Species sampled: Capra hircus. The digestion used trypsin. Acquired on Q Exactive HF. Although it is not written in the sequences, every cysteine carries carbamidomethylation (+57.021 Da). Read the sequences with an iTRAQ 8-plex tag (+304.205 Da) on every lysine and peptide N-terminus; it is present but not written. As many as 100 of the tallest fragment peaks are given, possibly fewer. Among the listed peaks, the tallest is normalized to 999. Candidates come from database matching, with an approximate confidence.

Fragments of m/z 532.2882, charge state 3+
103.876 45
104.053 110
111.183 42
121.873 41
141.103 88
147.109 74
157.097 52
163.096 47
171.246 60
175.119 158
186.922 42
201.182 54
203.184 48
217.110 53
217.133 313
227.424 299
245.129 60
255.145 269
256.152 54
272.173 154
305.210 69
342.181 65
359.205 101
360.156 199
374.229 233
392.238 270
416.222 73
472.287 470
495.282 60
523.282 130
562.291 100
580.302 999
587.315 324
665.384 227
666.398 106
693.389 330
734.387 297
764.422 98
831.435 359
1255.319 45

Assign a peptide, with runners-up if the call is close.
SMGLAPFDLSPR (0.99)

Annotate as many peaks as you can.
580.302	b3
472.287	y4
831.435	y7
693.389	b4
587.315	y5
217.133	int. PF-CO
734.387	y6
392.238	b1
255.145	y2-NH3
360.156	int. PFD
175.119	y1
272.173	y2
523.282	b2
104.053	Imm-M
359.205	y3
562.291	b3-H2O
764.422	b5
416.222	y7++
305.210	whole tag
342.181	y3-NH3
245.129	int. PF
495.282	a2

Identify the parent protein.
Eukaryotic elongation factor 2 kinase (A0A8C2Y189), residues 362 to 373; the same sequence is also encoded elsewhere (other genes: 2).

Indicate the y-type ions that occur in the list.
y1, y2, y3, y4, y5, y6 and y7.

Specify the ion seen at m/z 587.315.
m/z 587.315 is assigned as y5, that is, the last 5 residues (DLSPR), charge 1+.